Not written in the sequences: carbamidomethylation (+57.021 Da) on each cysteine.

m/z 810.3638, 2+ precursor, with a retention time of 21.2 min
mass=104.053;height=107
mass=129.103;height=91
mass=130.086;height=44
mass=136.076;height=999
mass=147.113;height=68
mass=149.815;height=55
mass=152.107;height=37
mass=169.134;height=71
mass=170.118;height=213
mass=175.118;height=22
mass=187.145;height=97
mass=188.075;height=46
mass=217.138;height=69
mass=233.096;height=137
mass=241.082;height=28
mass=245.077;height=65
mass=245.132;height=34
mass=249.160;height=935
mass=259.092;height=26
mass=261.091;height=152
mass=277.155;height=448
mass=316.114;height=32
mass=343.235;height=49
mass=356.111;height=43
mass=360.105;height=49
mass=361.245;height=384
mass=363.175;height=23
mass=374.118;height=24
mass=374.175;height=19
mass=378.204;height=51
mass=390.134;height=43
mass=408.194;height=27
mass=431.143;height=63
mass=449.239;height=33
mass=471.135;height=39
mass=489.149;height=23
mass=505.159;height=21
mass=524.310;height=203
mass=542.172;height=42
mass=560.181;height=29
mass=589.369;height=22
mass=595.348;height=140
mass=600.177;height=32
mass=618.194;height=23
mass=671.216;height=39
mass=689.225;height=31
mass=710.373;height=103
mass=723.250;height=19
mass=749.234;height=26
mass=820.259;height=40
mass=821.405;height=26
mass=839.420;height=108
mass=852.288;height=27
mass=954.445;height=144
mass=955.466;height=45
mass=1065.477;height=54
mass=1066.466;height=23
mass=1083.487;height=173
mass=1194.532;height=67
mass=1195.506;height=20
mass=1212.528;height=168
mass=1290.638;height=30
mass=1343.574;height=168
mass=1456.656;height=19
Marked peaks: 136.076 Imm-Y; 249.160 a2; 277.155 b2; 361.245 y2; 524.310 y3; 1083.487 y8; 1212.528 y9; 1343.574 y10; 261.091 int(ME); 954.445 y7; 595.348 y4; 233.096 int(ME-28); 839.420 y6; 104.053 Imm-M; 710.373 y5; 129.103 y1-18; 217.138 int(LM-28); 147.113 y1; 245.077 int(ED); 431.143 int(DEDA); 1065.477 y8-18; 378.204 int(YK(+86.04)); 343.235 y2-18; 360.105 int(DED); 130.086 y1-17; 356.111 int(EED-18); 390.134 int(MEE); 245.132 int(LM); 449.239 int(AYK(+86.04)); 316.114 int(EDA); 241.082 int(EE-18); 408.194 b3; 259.092 int(EE); 821.405 y6-18; 374.118 int(EED); 489.149 int(EDED); 1066.466 y8-17; 505.159 int(MEED); 1195.506 y9-17; 374.175 int(LME); 1456.656 y11
Proposed peptides:
- YLMEEDEDAYK(+86.04)K	high, 90%
Calculated mass: 1618.7073 Da; Intensity explained: 83%; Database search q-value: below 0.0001; Protein match: Large ribosomal subunit protein uL18 (Rpl5, P47962); Location: 210-221; Taxon: Mus musculus; Measured neutral mass: 1618.713 Da; Order not shown by the fragments: none

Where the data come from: The sample derives from Mus musculus. Digestion protease: trypsin. Tandem mass spectra were obtained on Q Exactive Plus by means of HCD fragmentation.